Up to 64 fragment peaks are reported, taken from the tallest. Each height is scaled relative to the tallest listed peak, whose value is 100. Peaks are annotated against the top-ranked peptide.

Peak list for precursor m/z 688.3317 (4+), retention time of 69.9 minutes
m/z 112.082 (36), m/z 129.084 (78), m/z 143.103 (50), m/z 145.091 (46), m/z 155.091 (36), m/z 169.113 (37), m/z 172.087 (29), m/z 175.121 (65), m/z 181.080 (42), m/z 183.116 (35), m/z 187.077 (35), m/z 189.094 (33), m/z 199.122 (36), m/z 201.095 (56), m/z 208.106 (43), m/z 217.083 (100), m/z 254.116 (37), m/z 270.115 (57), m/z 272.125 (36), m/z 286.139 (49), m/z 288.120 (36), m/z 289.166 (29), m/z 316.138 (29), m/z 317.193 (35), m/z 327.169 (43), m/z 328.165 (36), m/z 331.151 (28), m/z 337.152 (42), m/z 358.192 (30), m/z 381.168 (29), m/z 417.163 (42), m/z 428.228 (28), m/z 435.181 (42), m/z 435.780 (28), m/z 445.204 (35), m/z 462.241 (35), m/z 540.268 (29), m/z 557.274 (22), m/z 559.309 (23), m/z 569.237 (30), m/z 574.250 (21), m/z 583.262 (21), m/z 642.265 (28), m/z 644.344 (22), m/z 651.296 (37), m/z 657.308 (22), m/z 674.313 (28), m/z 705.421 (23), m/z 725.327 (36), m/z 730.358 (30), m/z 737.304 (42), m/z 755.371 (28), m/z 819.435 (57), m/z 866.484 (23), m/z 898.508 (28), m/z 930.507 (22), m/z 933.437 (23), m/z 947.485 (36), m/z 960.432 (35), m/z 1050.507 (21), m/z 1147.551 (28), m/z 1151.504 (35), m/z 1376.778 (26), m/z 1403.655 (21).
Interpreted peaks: 172.087 is y3-H2O++, 175.121 is y1, 217.083 is b2, 254.116 is internal-AEA-H2O, 272.125 is internal-AEA, 288.120 is b3, 417.163 is b4, 445.204 is y4-NH3, 642.265 is b7-H2O, 819.435 is y7, 947.485 is y8, 1403.655 is b14
What it could be:
* TDAEAATLITSDVDERDQPFITGER | fairly high
Modified residues: none
Molecular formula: C115H184N32O46
Monoisotopic mass: 2749.3042 Da
Matched intensity: 23%
Bonds covered: 7 of 24
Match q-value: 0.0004
Source protein: Isocitrate lyase (aceA, P42449)
Protein positions: 231-255
Precursor neutral mass: 2749.298 Da
Order not shown by the fragments: T1-D2, A5-D14, E15-D17, P19-E24

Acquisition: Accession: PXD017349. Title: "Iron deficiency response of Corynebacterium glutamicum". The origin of the sample is Corynebacterium glutamicum ATCC 13032. The protease here was trypsin. Analysis was carried out on TripleTOF 6600.